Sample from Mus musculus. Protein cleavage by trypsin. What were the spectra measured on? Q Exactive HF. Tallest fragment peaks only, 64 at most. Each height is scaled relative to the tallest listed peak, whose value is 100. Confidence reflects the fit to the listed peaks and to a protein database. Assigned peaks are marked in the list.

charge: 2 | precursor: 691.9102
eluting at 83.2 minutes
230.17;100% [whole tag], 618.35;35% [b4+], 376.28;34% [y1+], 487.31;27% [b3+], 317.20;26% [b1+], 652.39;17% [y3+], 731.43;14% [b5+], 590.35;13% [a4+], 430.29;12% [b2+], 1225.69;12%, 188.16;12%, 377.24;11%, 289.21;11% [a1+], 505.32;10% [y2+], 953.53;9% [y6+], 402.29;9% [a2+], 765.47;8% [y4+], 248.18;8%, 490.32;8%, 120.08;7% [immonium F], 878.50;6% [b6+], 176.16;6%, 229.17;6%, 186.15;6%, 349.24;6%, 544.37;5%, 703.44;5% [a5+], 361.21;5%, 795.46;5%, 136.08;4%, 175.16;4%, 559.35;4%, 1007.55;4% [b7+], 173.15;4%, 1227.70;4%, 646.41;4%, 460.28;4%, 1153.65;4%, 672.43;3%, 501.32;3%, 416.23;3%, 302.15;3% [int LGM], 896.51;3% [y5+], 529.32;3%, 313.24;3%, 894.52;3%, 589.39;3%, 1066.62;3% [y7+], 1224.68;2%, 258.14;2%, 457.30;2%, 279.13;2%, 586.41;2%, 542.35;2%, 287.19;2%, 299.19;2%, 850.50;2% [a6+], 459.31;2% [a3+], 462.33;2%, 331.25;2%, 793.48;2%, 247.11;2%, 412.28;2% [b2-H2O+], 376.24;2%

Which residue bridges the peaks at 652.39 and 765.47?
Observed difference: 113.08. Matching residue: leucine or isoleucine (L/I). Residue mass: 113.08.

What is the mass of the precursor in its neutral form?
1381.806 Da, calculated as (m/z − 1.00728) × 2.

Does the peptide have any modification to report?
Yes (a TMT 6/10/11-plex tag on the N-terminus and a TMT 6/10/11-plex tag on K8).

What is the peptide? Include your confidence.
(tmt)-SLGMIFEK(tmt) (prob. 0.99)
Probably co-isolated: (tmt)-FLVGFTNK(tmt) (2+), giving 490.32 b2+ | 589.39 b3+ | 646.41 b4+ | 793.48 b5+ | 795.46 y5+ | 894.52 b6+